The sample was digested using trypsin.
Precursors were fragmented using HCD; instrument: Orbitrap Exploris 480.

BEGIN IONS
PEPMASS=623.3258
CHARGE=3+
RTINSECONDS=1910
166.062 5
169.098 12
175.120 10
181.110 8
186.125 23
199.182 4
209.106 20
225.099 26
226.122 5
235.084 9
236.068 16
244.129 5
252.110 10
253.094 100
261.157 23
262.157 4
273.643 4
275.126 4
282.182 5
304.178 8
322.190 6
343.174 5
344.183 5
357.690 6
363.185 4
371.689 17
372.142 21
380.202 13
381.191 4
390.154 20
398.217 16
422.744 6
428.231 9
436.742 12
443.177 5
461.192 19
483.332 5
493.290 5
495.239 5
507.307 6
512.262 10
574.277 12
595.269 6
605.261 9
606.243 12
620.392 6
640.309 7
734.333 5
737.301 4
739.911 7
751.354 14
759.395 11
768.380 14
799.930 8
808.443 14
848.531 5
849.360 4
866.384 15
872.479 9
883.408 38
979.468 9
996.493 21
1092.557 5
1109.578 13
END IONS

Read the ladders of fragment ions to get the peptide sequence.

Precursor record: m/z 623.3258 | charge 3+ | neutral mass 1866.956 Da.

y ions, from the C-terminus, starting at water plus a proton (19.018):
y2 261.157: +242.139 = a gap, perhaps E + L/I, or K + N
y3 398.217: +137.060 = H
y4 512.262: +114.045 = N
y6 768.380: +256.118 = maybe Q + Q
y7 883.408: +115.028 = D
y8 996.493: +113.085 = L/I
y9 1109.578: +113.085 = L/I
From the end of the y ladder to the whole peptide (MH+): 758.38 = a gap, not read here

b ions in order from the N-terminus, measured from a proton (1.007):
b2 253.094: +252.087 = a gap, perhaps D + H
b3 390.154: +137.060 = H
b4 461.192: +71.038 = A
b5 574.277: +113.085 = L/I
b6 759.395: +185.118 = K(+57.02)
b7 872.479: +113.084 = L/I

Together the steps give [252.087]HALK(+57.02)LLD[256.118]NH[242.139], with each open stretch written as its mass. L stands for leucine or isoleucine, which have the same mass.

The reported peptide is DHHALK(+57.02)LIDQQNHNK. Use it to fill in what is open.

DH weighs 252.086, for the gap of 252.087.
QQ weighs 256.117, for the gap of 256.118.
NK weighs 242.138, for the gap of 242.139.
Total: 1866.945 Da calculated, 1866.956 Da from the precursor.

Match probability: 90%
Marked peaks:
* 181.110 = internal HA-CO
* 209.106 = internal HA
* 225.099 = a2
* 235.084 = b2-H2O
* 244.129 = y2-NH3
* 252.110 = internal NH
* 253.094 = b2
* 261.157 = y2
* 275.126 = internal HH
* 322.190 = internal HAL
* 371.689 = b6-NH3^2
* 372.142 = b3-H2O
* 380.202 = b6^2
* 381.191 = y3-NH3
* 390.154 = b3
* 398.217 = y3
* 428.231 = b7-NH3^2
* 436.742 = b7^2
* 443.177 = b4-H2O
* 461.192 = b4
* 483.332 = internal ALK(+57.02)L
* 493.290 = b8^2
* 495.239 = y4-NH3
* 507.307 = internal HALK(+57.02)
* 512.262 = y4
* 574.277 = b5
* 739.911 = y12^2
* 751.354 = y6-NH3
* 759.395 = b6
* 768.380 = y6
* 799.930 = y13-NH3^2
* 808.443 = y13^2
* 866.384 = y7-NH3
* 872.479 = b7
* 883.408 = y7
* 979.468 = y8-NH3
* 996.493 = y8
* 1092.557 = y9-NH3
* 1109.578 = y9